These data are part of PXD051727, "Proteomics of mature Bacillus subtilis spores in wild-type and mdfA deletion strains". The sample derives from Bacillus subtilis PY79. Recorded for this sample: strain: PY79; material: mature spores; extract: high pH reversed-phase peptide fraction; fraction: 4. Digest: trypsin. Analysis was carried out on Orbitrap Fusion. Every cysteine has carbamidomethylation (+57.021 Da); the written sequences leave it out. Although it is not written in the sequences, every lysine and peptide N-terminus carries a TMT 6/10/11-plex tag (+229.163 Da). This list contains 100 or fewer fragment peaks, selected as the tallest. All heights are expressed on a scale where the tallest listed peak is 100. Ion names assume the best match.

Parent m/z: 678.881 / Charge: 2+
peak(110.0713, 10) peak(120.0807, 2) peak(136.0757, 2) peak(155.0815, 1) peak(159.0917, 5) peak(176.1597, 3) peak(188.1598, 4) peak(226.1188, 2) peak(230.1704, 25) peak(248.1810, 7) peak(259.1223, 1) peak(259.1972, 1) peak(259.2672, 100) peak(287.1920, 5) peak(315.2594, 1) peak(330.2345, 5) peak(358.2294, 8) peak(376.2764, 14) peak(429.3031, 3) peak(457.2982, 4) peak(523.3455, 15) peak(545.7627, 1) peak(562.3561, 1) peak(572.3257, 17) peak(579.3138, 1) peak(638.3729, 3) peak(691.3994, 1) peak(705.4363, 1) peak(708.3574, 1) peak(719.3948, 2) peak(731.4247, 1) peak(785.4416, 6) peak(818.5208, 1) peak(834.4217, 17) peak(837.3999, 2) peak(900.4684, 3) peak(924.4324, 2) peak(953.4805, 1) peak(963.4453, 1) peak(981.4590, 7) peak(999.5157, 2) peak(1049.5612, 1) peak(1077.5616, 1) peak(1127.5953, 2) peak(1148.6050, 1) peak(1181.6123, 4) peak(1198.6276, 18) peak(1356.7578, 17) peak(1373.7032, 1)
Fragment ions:
imm(F)	120.08
intact tag	230.17
a1	259.20
b1	287.19
a2	330.23
b2	358.23
y1	376.28
a3	429.30
b3	457.30
y2	523.35
b4	572.33
y3	638.37
a5	691.40
b5	719.39
y4	785.44
b6	834.42
y5	900.47
precursor	1356.76
Top candidate: GAVDFDFK (99%)
Formula: C58[13C]8H99N11[15N]2O17 | Calculated mass: 1355.7491 Da | Bonds covered: 7 of 7 | From protein: Ribonuclease R (rnr, O32231) | Position in protein: 414-421 | Measured neutral mass: 1355.747 Da